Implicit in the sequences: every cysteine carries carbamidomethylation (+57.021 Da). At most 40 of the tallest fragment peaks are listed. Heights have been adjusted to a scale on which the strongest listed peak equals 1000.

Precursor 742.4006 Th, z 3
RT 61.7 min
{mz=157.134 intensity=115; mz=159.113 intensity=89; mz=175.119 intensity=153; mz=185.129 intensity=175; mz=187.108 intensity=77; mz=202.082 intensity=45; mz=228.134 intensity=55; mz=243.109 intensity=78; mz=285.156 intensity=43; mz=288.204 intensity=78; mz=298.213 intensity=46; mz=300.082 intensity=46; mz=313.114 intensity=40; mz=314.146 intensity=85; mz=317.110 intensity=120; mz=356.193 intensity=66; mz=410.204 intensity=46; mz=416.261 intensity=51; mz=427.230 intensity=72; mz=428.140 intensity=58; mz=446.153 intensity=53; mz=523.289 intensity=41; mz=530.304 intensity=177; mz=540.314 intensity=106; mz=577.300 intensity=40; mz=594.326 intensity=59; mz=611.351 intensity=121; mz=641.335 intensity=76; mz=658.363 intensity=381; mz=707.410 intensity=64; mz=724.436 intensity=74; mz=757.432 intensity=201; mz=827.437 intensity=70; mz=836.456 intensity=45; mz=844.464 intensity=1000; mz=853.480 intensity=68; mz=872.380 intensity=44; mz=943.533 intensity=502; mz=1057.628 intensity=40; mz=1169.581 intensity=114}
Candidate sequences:
- ALLNQALESNDLVSVQNQLR (prob. 99%)
Monoisotopic mass: 2224.1812 Da | Explained intensity: 93% | Bond coverage: 15 of 19 | Protein: Ras GTPase-activating-like protein IQGAP2 (IQGAP2, Q13576) | Protein's organism: Homo sapiens | Neutral mass: 2224.180 Da | Order not shown by the fragments: A1-L2, N4-Q5, S9-D11
Ion assignments:
a2 157.13
int VS-CO 159.11
y1 175.12
b2 185.13
int VS 187.11
int SN 202.08
int LN 228.13
int NQ 243.11
y2 288.20
b3 298.21
int NQA 314.15
int SND 317.11
int LNQ 356.19
y3 416.26
int LNQA 427.23
int ESND 446.15
b5-NH3 523.29
y4 530.30
b5 540.31
b6-NH3 594.33
b6 611.35
y5-NH3 641.34
y5 658.36
b7-NH3 707.41
b7 724.44
y6 757.43
y7-NH3 827.44
b8-NH3 836.46
y7 844.46
b8 853.48
y8 943.53
b11 1169.58

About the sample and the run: The sample was obtained from Homo sapiens. Conditions of this sample: clinical group: histologically normal; time: adult; material: monocytes; extract: basic reversed-phase peptide fractionation; method: basic reversed-phase fractionation, LTQ Orbitrap Elite; fraction: 22. MS2 fragmentation method: HCD.